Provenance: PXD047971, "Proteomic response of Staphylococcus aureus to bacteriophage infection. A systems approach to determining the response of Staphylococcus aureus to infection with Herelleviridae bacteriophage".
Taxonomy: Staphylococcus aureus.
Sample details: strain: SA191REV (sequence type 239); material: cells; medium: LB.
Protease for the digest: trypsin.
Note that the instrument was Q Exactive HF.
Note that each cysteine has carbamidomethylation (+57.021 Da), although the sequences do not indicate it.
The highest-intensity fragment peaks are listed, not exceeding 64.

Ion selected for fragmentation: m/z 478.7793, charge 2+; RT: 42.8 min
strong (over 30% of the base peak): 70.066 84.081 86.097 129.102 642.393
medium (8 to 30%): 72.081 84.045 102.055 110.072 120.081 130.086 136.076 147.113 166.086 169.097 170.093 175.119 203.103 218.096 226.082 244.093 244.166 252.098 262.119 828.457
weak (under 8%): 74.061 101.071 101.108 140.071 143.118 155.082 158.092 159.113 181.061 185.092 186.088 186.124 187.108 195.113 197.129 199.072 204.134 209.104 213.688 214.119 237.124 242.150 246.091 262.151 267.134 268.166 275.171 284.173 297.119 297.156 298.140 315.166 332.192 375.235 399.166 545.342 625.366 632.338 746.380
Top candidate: KGEPGLLSR
Match probability: 65%
Other contenders: KGEPGLISR (35%)
These differ only by I and L, which have the same mass.
Precursor neutral mass: 955.544 Da
Peaks accounted for for the leading candidate: 175.12 = y1; 262.15 = y2; 375.24 = y3; 545.34 = y5; 642.39 = y6; 828.46 = y8; 186.12 = b2; 315.17 = b3; 158.09 = y1-NH3; 625.37 = y6-NH3; 169.10 = b2-NH3; 297.16 = b3-H2O; 298.14 = b3-NH3; 101.11 = a1; 268.17 = internal-PGL; 70.07 = immonium P; 84.05 = immonium E-H2O; 84.08 = immonium K-NH3; 86.10 = immonium L/I; 102.06 = immonium E